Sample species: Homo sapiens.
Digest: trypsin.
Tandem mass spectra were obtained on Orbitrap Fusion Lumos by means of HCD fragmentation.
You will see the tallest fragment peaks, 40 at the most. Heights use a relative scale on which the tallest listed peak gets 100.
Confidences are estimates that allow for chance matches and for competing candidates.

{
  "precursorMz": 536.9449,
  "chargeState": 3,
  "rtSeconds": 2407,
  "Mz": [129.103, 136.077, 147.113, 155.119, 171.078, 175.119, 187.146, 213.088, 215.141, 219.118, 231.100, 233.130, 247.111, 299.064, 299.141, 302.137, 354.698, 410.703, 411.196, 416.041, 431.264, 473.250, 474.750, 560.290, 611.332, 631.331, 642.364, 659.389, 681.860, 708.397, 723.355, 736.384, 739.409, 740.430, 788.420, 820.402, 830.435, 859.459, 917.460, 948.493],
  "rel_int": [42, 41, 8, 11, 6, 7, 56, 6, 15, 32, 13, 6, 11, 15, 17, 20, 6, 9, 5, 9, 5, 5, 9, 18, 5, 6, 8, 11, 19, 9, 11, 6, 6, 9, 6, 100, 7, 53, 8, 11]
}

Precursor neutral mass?
The m/z less the proton mass (1.00728), all multiplied by 3, is 1607.813 Da.

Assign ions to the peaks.
y1+ +R: 175.12
y5+: 473.25
y7+ +YS: 723.36
y8+ +P: 820.40
y8++: 410.70
y9+ +K: 948.49
y9++: 474.75
y12++ +EAL: 631.33
y13++ +T: 681.86
b2+ +M(+15.99)V: 247.11
a2+: 219.12
internal TE-H2O: 213.09
internal TE: 231.10
internal TEA: 302.14
immonium Y: 136.08

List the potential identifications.
M(+15.99)VTEALKPYSSGGPR
Match confidence: almost certain
Close rivals: none